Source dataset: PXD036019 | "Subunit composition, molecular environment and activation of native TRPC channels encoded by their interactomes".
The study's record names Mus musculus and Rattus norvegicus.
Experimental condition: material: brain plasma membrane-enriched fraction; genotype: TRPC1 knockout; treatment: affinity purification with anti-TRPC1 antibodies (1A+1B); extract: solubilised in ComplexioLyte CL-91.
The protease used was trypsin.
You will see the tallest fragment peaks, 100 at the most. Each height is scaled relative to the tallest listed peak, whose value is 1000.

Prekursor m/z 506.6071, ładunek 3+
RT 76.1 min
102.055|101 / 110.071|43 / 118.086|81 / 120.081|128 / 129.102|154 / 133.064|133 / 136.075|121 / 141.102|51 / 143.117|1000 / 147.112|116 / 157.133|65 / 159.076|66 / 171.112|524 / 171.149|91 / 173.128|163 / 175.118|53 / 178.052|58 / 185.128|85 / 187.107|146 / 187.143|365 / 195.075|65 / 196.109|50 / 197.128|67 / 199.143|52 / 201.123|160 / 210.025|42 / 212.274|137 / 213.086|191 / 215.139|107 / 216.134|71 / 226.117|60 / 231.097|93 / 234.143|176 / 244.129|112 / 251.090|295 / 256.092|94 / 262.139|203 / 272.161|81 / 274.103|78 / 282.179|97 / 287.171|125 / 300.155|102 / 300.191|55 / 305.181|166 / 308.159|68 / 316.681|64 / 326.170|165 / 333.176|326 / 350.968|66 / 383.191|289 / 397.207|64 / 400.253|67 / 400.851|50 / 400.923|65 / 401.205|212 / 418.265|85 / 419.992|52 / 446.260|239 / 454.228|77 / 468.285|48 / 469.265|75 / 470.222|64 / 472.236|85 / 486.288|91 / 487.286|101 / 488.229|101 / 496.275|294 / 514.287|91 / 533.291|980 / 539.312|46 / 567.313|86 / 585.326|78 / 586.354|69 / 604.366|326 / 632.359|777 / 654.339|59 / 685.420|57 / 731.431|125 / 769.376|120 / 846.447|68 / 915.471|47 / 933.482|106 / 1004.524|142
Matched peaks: imm. E 102.055, y1-H2O+ 129.102, a2+ 143.117, y1+ 147.112, int(IA-CO) 157.133, int(AS) 159.076, b2+ 171.112, int(VV-CO) 171.149, int(IA) 185.128, int(TI-CO) 187.143, int(TI-H2O) 197.128, int(VV) 199.143, y4-NH3++ 201.123, int(ET-H2O) 213.086, int(TI) 215.139, y2-H2O+ 216.134, int(ET) 231.097, y2+ 234.143, int(ASD-H2O) 256.092, a3+ 272.161, int(ASD) 274.103, y3-H2O+ 287.171, b3+ 300.155, y3+ 305.181, y6++ 316.681, b4-H2O+ 383.191, y4-H2O+ 400.253, b4+ 401.205, y4+ 418.265, a5+ 486.288, b5-H2O+ 496.275, b5+ 514.287, y5+ 533.291, b6-H2O+ 567.313, b6+ 585.326, y6+ 632.359, b7-H2O+ 654.339, y7+ 731.431, b8-H2O+ 769.376, y8+ 846.447, y9-H2O+ 915.471, y9+ 933.482, y10+ 1004.524
Putative IDs:
  GLETIASDVVS[Formyl]LASK | 55%
  GLETIASDVVSLAS[Formyl]K | 30%